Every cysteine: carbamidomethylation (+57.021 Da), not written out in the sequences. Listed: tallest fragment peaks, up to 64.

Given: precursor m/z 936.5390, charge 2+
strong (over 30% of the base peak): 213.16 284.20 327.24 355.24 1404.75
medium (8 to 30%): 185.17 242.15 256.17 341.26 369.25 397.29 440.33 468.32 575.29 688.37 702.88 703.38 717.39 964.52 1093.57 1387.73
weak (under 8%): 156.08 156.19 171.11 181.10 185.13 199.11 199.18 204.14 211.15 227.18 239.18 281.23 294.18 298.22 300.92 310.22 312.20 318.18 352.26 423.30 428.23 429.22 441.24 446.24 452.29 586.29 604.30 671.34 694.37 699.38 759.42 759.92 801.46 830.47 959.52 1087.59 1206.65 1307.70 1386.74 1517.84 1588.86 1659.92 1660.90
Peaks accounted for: y2 +GK at 204.14, y3 +N at 318.18, y4 +Q at 446.24, y5 +E at 575.29, y6 +L at 688.37, y7 +I at 801.46, y8 +Y at 964.52, y9 +E at 1093.57, y10 +L at 1206.65, y11 +T at 1307.70, y12 +P at 1404.75, y12 2+ at 702.88, y13 +L at 1517.84, y13 2+ at 759.42, y15 +AA at 1659.92, b2 +IV at 213.16, b3 +A at 284.20, b4 +A at 355.24, b5 +L at 468.32, y4-H2O at 428.23, y4-NH3 at 429.22, y6-NH3 at 671.34, y12-H2O at 1386.74, y12-NH3 at 1387.73, y12-NH3 2+ at 694.37, a2 at 185.17, a4 at 327.24, a5 at 440.33, internal VA at 171.11, internal PT-H2O at 181.10, internal AL at 185.13, internal PT at 199.11, internal IL-CO at 199.18, internal LP at 211.15, internal IL at 227.18, internal VAA at 242.15, internal AAL at 256.17, internal LPT-H2O at 294.18, internal LPT at 312.20, internal PTLE at 441.24, internal PTLEY at 604.30, internal PTLEYI at 717.39, y12 2+ 13C at 703.38, y13 2+ 13C at 759.92
Peptide matches:
  IVAALPTLEYILEQNGK, toss-up
  IVAALPTIEYILEQNGK, toss-up

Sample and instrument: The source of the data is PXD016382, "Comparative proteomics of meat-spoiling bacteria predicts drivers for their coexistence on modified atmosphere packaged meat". Sample conditions: material: bacterial cells; medium: meat simulation medium; time: exponential growth phase. Proteolysis was carried out with trypsin. Which instrument and fragmentation? Q Exactive HF-X and HCD.